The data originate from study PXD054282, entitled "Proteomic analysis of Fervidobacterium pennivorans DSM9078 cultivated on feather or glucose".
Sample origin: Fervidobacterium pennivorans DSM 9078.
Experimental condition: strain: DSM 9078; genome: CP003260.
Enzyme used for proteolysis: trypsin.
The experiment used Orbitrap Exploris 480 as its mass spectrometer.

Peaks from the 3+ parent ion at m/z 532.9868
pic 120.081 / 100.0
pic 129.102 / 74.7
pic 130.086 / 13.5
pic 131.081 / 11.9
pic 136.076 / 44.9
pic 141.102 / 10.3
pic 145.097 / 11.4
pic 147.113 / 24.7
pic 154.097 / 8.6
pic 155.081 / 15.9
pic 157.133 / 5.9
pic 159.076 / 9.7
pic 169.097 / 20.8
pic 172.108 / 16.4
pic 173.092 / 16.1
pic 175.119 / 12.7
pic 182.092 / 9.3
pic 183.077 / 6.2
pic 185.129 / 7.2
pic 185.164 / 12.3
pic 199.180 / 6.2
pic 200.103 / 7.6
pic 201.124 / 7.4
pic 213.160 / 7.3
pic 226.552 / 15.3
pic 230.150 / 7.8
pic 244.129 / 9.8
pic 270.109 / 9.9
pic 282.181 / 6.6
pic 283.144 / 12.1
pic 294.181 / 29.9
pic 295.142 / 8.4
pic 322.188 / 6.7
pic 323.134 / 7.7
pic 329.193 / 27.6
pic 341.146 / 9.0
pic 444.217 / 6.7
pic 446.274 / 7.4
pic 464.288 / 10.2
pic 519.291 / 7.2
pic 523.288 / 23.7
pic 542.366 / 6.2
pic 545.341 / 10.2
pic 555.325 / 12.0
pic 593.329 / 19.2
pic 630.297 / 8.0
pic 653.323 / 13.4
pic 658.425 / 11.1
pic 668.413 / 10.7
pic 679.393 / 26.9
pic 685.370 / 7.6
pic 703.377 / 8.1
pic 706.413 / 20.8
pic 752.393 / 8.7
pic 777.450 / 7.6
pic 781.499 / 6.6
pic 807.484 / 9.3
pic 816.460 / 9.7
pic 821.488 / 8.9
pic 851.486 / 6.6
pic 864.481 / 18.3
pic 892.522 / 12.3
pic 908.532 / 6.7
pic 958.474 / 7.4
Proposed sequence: KYNIPSLLIAHVTK
Conf.: 0.90
Not ruled out: n/a
Modified residues: none | Chemical formula: C75H125N19O19 | Monoisotopic mass: 1595.9399 Da | Intensity explained: 25% | Bonds covered: 6 of 13 | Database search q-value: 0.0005 | Protein: DNA repair protein RadA (radA, H9UAM2) | Location: 215-228 | Taxon: Fervidobacterium pennivorans | Order taken from the database: K1-I4, P5-S6, A10-T13
Fragment ions:
- y1, 147.113
- y5, 555.325
- y6, 668.413
- y7, 781.499
- b4, 519.291
- b6, 703.377
- b7, 816.460
- y1-H2O, 129.102
- y1-NH3, 130.086
- y2-H2O, 230.150
- b6-H2O, 685.370
- imm(Y), 136.076
Probably co-isolated: TAAYIVAISR/2 at m/z 532.81, with b2 173.092, y1 175.119, b3 244.129, y4 446.274, y5 545.341, y6 658.425, y7 821.488, y8 892.522